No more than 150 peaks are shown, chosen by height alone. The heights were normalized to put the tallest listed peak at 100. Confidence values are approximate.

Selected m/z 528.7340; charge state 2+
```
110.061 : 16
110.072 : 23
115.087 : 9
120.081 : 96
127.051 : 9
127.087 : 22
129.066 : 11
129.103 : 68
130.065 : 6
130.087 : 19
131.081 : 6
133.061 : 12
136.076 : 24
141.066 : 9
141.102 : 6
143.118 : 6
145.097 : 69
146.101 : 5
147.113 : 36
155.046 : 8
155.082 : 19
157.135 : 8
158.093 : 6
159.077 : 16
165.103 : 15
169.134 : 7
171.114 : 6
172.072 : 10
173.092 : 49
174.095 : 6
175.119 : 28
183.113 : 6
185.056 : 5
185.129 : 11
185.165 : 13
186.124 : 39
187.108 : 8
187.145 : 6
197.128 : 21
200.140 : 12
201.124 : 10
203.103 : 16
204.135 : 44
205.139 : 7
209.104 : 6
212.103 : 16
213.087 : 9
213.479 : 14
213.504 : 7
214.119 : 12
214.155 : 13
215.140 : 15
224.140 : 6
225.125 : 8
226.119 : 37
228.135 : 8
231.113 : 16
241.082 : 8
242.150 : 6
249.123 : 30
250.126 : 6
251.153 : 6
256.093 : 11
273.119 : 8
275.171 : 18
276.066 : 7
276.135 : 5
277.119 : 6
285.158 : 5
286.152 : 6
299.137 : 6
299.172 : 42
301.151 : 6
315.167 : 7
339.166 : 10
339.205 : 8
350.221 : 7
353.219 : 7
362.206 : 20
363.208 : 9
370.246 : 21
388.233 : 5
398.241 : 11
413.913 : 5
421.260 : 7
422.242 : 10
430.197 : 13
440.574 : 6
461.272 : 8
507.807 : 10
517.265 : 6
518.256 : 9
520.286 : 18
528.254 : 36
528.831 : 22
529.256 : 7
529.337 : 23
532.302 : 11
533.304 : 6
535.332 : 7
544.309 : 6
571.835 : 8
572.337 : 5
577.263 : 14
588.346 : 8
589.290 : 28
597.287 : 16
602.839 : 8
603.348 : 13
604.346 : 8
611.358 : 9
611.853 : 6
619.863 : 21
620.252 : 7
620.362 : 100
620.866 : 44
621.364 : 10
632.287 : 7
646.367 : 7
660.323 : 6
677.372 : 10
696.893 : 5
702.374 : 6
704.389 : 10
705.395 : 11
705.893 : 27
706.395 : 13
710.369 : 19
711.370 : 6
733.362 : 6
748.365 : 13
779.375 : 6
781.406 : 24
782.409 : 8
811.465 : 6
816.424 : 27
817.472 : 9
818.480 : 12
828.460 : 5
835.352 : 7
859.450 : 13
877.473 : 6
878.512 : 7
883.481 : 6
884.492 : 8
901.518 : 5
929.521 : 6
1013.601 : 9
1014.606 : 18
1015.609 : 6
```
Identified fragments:
* 175.12 = y1+
* 597.29 = y4+
* 710.37 = y5+
* 781.41 = y6+
* 276.07 = b2+
* 158.09 = y1-NH3+
* 136.08 = Y immonium
* 711.37 = y5+ M+1
* 782.41 = y6+ M+1
Matches:
  DC(cam)ALC(cam)VYR [0.90]
PTMs: carbamidomethylation on C2 and carbamidomethylation on C5; Formula: C43H69N13O14S2; Precursor error: +0.6 ppm; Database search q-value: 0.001; Source protein: Proenkephalin a (penka, A8E7S2); Position in protein: 28-35; Precursor neutral mass: 1055.453 Da; Residues whose order the peaks leave open: D1-C2, C5-Y7

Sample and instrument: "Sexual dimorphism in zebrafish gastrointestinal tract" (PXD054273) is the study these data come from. The sample under study is from Danio rerio. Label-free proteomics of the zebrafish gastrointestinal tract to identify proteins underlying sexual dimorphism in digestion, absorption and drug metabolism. Sample details: material: gastrointestinal tract. The digesting enzyme was trypsin. For these measurements the instrument was Q Exactive HF and fragmentation was done by HCD.